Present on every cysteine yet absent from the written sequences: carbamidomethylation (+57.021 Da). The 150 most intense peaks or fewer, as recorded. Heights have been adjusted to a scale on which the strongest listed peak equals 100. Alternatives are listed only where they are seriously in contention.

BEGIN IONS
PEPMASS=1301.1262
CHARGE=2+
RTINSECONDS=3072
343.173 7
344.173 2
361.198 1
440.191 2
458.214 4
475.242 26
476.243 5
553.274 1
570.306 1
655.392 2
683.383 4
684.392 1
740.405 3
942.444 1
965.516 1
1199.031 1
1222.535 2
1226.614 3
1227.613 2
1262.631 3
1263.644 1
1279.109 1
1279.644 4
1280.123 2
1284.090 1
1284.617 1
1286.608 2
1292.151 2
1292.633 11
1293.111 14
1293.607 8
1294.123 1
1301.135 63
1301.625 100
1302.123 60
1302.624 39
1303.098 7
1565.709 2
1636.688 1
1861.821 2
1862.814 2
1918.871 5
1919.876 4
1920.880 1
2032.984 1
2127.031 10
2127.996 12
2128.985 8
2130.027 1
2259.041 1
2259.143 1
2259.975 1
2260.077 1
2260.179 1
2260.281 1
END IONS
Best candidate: ARDNLLGPQANQTSSGSSNIDNWR [0.90]
Modifications: none | Formula: C106H169N37O40 | Precursor mass error: +2.0 ppm | Backbone bonds with an ion: 9 of 23 | Neutral mass: 2600.238 Da
Peak identities:
361.198: y2+
475.242: y3+
1222.535: y11+
1565.709: y14+
1861.821: y17+
1918.871: y18+
2259.041: y21+
343.173: b3+
570.306: b5+
683.383: b6+
740.405: b7+
965.516: b9+
2127.031: b21+
458.214: y3-NH3+
2127.996: y20-NH3+
440.191: b4-NH3+
553.274: b5-NH3+
655.392: a6+
1292.633: parent-NH3++
344.173: b3+ isotope
476.243: y3+ isotope
684.392: b6+ isotope
1862.814: y17+ isotope
1919.876: y18+ isotope
1920.880: y18+ 2nd isotope
2128.985: y20-NH3+ isotope

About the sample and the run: The sample was prepared from Arabidopsis thaliana. Liquid-grown seedling roots treated with NAA; DTSSP crosslinking, microsome solubilisation in CHAPS, anti-GFP magnetic bead co-IP; short SDS-PAGE, in-gel trypsin digestion; C18 nanoLC 60 min gradient, Q Exactive HF, top-12 HCD. Sample conditions: strain: Col-0; material: roots; treatment: naphthyl acetic acid; dose: 5 µM; time: 3 days after treatment (17 days growth); medium: 0.3x Murashige and Skoog, 1% sucrose, liquid; extract: anti-GFP co-immunoprecipitation of crosslinked microsomes. Digestion was done with trypsin.